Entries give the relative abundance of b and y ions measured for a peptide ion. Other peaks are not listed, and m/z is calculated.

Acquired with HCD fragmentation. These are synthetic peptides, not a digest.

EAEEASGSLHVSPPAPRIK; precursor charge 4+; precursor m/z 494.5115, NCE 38
681.44 | 999 [y6]
513.35 | 920 [y4]
865.53 | 761 [y8]
778.49 | 697 [y7]
389.75 | 347 [y7²⁺]
964.59 | 297 [y9]
584.39 | 282 [y5]
201.09 | 230 [b2]
341.22 | 165 [y6²⁺]
147.11 | 159 [y1]
679.90 | 123 [y13²⁺]
551.33 | 122 [y10²⁺]
723.41 | 54 [y14²⁺]
330.13 | 48 [b3]
260.20 | 47 [y2]
1101.65 | 45 [y10]
257.18 | 45 [y4²⁺]

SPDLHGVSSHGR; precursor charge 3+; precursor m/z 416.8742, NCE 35
418.71 | 999 [y8²⁺]
699.35 | 902 [y7]
543.26 | 890 [y5]
175.12 | 538 [y1]
369.20 | 424 [y3]
232.14 | 393 [y2]
456.23 | 388 [y4]
532.77 | 387 [y10²⁺]
642.33 | 211 [y6]
581.29 | 188 [y11²⁺]
185.09 | 163 [b2]
272.14 | 162 [y5²⁺]
228.62 | 102 [y4²⁺]

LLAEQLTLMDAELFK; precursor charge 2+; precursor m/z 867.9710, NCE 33
227.18 | 999 [b2]
1067.54 | 739 [y9]
853.41 | 430 [y7]
1180.63 | 397 [y10]
298.21 | 375 [b3]
966.50 | 355 [y8]
607.34 | 303 [y5]
722.37 | 279 [y6]
294.18 | 256 [y2]
407.27 | 243 [y3]
427.26 | 180 [b4]
555.31 | 175 [b5]
1508.77 | 168 [y13]
1308.69 | 162 [y11]
536.31 | 143 [y4]
147.11 | 125 [y1]
1437.73 | 121 [y12]
668.40 | 75 [b6]
769.45 | 43 [b7]
1199.63 | 8 [b11]
483.75 | 8 [y8²⁺]
654.85 | 8 [y11²⁺]

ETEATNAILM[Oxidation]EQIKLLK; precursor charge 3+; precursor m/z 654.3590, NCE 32
765.95 | 999 [y13²⁺]
566.34 | 832 [y9²⁺]
1131.68 | 791 [y9]
147.11 | 727 [y1]
715.43 | 720 [y12²⁺]
801.47 | 618 [y14²⁺]
622.89 | 605 [y10²⁺]
658.40 | 575 [y11²⁺]
260.20 | 571 [y2]
871.56 | 507 [y7]
1018.60 | 481 [y8]
501.38 | 396 [y4]
231.10 | 386 [b2]
865.99 | 379 [y15²⁺]
373.28 | 347 [y3]
509.80 | 282 [y8²⁺]
614.46 | 229 [y5]
742.52 | 196 [y6]
1244.76 | 175 [y10]
360.14 | 97 [b3]

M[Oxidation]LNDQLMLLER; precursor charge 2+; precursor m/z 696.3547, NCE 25
1131.58 | 999 [y9]
661.37 | 607 [y5]
261.13 | 589 [b2]
417.25 | 538 [y3]
530.33 | 519 [y4]
1017.54 | 488 [y8]
774.45 | 423 [y6]
304.16 | 359 [y2]
902.51 | 326 [y7]
175.12 | 236 [y1]
490.20 | 193 [b4]
375.17 | 191 [b3]
618.26 | 115 [b5]
1244.67 | 103 [y10]
862.38 | 91 [b7]
731.34 | 79 [b6]
975.46 | 67 [b8]
1088.55 | 56 [b9]
1217.59 | 21 [b10]

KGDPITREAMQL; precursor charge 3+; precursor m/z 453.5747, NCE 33
484.76 | 999 [b9²⁺]
132.10 | 903 [y1]
550.28 | 654 [b10²⁺]
301.15 | 512 [b3]
449.24 | 173 [b8²⁺]
614.31 | 157 [b11²⁺]
398.20 | 88 [b4]
968.52 | 75 [b9]
186.12 | 54 [b2]
1099.56 | 47 [b10]
511.29 | 34 [b5]
384.72 | 31 [b7²⁺]
260.16 | 29 [y2]
848.43 | 16 [y7]
897.48 | 15 [b8]
768.44 | 12 [b7]

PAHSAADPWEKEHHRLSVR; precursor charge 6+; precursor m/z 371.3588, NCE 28
175.12 | 999 [y1]
325.65 | 703 [b7²⁺]
517.29 | 582 [y8²⁺]
384.24 | 564 [y6²⁺]
492.93 | 507 [y11³⁺]
452.76 | 492 [y7²⁺]
645.85 | 453 [y10²⁺]
581.33 | 358 [y9²⁺]
306.16 | 254 [b3]
430.91 | 253 [y10³⁺]
232.62 | 240 [b5²⁺]
525.28 | 230 [y12³⁺]
650.29 | 224 [b7]
535.26 | 199 [b6]
268.13 | 194 [b6²⁺]
302.18 | 180 [y7³⁺]
387.89 | 170 [y9³⁺]
464.23 | 153 [b5]
256.49 | 152 [y6³⁺]
474.30 | 106 [y4]
153.58 | 102 [b3²⁺]
197.10 | 93 [b4²⁺]
169.10 | 89 [b2]
738.89 | 88 [y11²⁺]

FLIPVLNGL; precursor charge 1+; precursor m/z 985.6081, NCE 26
612.37 | 999 [y6]
854.51 | 229 [b8]
725.46 | 123 [y7]
570.36 | 121 [b5]
261.16 | 121 [b2]
683.45 | 91 [b6]
416.25 | 62 [y4]
374.24 | 58 [b3]
797.49 | 33 [b7]
471.30 | 32 [b4]

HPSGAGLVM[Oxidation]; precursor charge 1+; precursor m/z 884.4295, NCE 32
235.12 | 999 [b2]
265.12 | 326 [y2]
719.38 | 300 [b8]
620.32 | 233 [b7]
747.37 | 227 [y8]
166.05 | 108 [y1]

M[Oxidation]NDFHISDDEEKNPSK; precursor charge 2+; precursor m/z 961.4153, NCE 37
331.20 | 999 [y3]
661.24 | 453 [b5]
234.14 | 297 [y2]
377.11 | 293 [b3]
262.09 | 254 [b2]
1148.51 | 218 [y10]
147.11 | 177 [y1]
445.24 | 171 [y4]
573.34 | 158 [y5]
524.18 | 122 [b4]
1261.59 | 110 [y11]
774.32 | 107 [b6]
1061.47 | 78 [y9]